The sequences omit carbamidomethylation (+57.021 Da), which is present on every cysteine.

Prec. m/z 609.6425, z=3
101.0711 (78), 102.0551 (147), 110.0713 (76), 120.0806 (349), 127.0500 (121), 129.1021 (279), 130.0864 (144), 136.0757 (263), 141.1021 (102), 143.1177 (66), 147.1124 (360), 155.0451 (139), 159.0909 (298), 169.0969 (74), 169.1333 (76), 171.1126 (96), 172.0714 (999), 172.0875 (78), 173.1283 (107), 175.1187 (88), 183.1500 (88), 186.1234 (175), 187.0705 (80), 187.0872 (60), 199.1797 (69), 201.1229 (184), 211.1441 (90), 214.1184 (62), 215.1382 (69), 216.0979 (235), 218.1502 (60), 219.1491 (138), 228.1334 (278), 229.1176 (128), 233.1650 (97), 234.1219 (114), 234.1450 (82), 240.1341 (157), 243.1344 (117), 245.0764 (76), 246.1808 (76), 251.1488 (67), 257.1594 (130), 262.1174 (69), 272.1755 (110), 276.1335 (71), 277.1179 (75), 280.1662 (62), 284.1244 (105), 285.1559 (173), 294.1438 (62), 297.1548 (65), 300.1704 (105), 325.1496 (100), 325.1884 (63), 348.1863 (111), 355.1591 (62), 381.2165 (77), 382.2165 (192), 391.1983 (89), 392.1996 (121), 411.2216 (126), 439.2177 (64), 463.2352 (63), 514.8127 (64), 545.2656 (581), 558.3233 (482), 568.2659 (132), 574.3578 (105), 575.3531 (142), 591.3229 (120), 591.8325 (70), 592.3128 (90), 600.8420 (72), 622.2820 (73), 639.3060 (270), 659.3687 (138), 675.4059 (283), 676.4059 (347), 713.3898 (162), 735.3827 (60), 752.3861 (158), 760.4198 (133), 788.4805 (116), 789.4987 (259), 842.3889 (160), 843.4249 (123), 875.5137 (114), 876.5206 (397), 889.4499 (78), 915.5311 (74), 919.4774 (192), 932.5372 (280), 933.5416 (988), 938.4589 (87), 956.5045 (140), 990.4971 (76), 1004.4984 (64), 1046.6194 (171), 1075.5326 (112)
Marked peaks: 147.1124 is y(1) +K, 234.1450 is y(2) +S, 348.1863 is y(3) +N, 558.3233 is y(5) +PL, 659.3687 is y(6) +T, 760.4198 is y(7) +T, 889.4499 is y(8) +E, 1004.4984 is y(9) +D, 1075.5326 is y(10) +A, 169.0969 is b(2) +AP, 240.1341 is b(3) +A, 355.1591 is b(4) +D, 568.2659 is b(6) +VN, 639.3060 is b(7) +A, 752.3861 is b(8) +I, 938.4589 is b(10) +AD, 129.1021 is y(1)-H2O, 130.0864 is y(1)-NH3, 622.2820 is b(7)-NH3, 141.1021 is a(2), 102.0551 is immonium E
Ranked matches:
- APADVNAIADETTPLNSK 0.99
PTMs: none | Formula: C77H127N21O30 | Calculated monoisotopic mass: 1825.9058 Da | Mass error: -0.1 ppm | Share of listed intensity explained: 21% | Cleavages seen: 14 of 17 | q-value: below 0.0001 | Precursor neutral mass: 1825.906 Da
Probably co-isolated: GNLGSLTSQLVK/2 at m/z 608.85, with 172.0714 is b(2), 246.1808 is y(2), 285.1559 is b(3), 574.3578 is y(5), 675.4059 is y(6), 788.4805 is y(7), 875.5137 is y(8), 932.5372 is y(9)

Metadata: Protease used: trypsin. Fragmentation mode: HCD.